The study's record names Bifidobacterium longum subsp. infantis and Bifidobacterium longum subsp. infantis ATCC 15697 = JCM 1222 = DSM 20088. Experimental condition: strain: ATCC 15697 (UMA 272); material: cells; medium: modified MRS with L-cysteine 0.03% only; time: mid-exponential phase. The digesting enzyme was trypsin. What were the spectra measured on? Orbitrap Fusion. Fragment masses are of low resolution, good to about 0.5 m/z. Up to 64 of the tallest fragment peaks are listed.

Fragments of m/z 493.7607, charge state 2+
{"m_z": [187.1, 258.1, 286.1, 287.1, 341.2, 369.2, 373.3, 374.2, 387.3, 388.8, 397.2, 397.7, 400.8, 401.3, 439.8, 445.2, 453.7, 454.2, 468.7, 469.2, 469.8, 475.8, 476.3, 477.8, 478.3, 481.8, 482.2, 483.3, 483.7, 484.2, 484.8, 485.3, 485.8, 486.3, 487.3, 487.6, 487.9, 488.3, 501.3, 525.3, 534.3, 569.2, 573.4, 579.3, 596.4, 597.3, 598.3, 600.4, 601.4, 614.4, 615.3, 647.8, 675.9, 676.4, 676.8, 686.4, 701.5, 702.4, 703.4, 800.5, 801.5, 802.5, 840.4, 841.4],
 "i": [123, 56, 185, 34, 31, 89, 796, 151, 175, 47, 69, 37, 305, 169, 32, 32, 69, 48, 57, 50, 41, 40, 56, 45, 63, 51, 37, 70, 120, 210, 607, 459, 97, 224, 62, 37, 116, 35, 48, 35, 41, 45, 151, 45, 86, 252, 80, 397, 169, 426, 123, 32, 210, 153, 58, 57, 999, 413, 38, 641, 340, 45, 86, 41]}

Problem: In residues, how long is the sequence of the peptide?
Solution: 9 amino acid residues.

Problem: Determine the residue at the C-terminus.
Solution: The residue is lysine (K).

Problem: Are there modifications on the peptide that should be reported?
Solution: Negative.

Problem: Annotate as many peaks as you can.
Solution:
373.3 y3
486.3 y4
600.4 y5
701.5 y6
800.5 y7
400.8 y7(2+)
187.1 b2
286.1 b3
387.3 b4
501.3 b5
614.4 b6
840.4 b8
369.2 b4-H2O
483.3 b5-H2O
484.2 b5-NH3
596.4 b6-H2O
597.3 b6-NH3
484.8 precursor-H2O(2+)
374.2 y3 13C
487.3 y4 13C
598.3 b6-NH3 13C
601.4 y5 13C
615.3 b6 13C
702.4 y6 13C
801.5 y7 13C
841.4 b8 13C

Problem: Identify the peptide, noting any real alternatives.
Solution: ADVTNLPEK
Estimated confidence: 99%

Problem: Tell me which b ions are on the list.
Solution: b2, b3, b4, b5, b6 and b8.

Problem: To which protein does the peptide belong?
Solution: Large ribosomal subunit protein bL25 (rplY, B7GS74, Bifidobacterium longum), residues 129 to 137.

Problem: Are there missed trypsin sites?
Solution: No missed sites.